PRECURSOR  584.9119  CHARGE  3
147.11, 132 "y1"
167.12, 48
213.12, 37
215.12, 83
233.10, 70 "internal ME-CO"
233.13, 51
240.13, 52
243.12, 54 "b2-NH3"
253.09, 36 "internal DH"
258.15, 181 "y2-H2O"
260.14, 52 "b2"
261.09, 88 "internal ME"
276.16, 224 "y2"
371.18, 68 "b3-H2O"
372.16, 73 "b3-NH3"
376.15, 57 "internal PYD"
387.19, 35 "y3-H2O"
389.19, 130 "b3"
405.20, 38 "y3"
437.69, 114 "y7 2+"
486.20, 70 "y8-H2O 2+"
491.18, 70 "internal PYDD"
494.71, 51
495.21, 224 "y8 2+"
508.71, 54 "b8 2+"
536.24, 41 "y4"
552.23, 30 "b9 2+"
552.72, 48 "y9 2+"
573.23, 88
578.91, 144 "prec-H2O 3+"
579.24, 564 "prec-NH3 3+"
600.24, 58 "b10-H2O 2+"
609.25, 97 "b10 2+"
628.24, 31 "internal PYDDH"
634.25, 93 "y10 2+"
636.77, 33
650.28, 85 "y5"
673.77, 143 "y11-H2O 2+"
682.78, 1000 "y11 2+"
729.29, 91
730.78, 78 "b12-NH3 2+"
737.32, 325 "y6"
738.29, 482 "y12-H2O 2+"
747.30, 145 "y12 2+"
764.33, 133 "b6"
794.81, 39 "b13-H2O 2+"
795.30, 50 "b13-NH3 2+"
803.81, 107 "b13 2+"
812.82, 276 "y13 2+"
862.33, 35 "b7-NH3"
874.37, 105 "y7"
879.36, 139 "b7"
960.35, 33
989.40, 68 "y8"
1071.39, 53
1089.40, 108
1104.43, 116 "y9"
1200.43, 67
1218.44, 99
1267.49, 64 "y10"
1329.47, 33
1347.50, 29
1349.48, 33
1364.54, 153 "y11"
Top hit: KMEPYDDHSNMEEK 0.99
Calculated monoisotopic mass: 1751.7131 Da; Mass error: +0.4 ppm; Explained intensity: 87%; Bond coverage: 13 of 13; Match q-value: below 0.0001; Protein: HAUS augmin-like complex subunit 6 (HAUS6, Q7Z4H7); Species: Homo sapiens; Measured neutral mass: 1751.714 Da

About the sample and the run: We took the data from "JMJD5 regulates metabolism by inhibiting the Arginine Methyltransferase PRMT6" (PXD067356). The study's record names Homo sapiens and Mus musculus. The sample: genotype: JMJD5 wild type. Digestion was done with trypsin. Run on Orbitrap Fusion Lumos, fragmented with HCD.